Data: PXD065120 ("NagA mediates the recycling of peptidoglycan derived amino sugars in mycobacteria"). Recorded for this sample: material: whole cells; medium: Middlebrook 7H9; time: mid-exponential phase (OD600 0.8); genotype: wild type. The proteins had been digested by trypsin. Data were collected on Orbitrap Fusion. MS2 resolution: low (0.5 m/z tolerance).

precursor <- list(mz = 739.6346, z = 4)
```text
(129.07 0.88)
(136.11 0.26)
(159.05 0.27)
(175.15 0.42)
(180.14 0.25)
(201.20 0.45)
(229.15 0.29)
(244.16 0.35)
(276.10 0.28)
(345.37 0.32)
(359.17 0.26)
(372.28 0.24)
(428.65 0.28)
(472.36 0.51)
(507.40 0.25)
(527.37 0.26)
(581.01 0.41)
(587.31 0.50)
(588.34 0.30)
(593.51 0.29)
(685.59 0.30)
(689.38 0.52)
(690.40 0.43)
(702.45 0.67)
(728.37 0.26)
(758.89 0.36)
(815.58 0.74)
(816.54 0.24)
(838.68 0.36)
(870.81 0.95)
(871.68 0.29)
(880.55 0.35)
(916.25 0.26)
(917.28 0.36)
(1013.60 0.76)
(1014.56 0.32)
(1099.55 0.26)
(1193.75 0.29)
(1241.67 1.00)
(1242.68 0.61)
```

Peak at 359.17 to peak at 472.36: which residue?
gap=113.19; residue=leucine or isoleucine (L/I); residue mass=113.08

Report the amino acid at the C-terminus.
Arginine (R).

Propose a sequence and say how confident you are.
IDKGLAEEADGVQLM(ox)KPMPTLDDLLAR - fairly confident / IDKGLAEEADGVQLMKPM(ox)PTLDDLLAR - doubtful
The site of the modification is ambiguous.

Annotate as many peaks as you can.
1241.67 y11, 1013.60 y9, 815.58 y7 or y14^2, 702.45 y6, 472.36 y4, 587.31 y5, 201.20 a2, 175.15 y1, 758.89 y13^2, 1014.56 y9 iso1, 685.59 y12^2, 229.15 b2, 428.65 b8^2, 359.17 y3, 527.37 b5, 1099.55 b11, 507.40 y9^2, 180.14 y3^2

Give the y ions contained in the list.
y1, y3, y4, y5, y6, y9, y11, y12 and y13.

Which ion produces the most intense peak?
m/z 1241.67 corresponds to y11, i.e. the last 11 residues (PMPTLDDLLAR), charge 1+.

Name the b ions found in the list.
b2, b5, b8 and b11.

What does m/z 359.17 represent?
The ion at m/z 359.17 is y3, corresponding to the last 3 residues (LAR), charge 1+.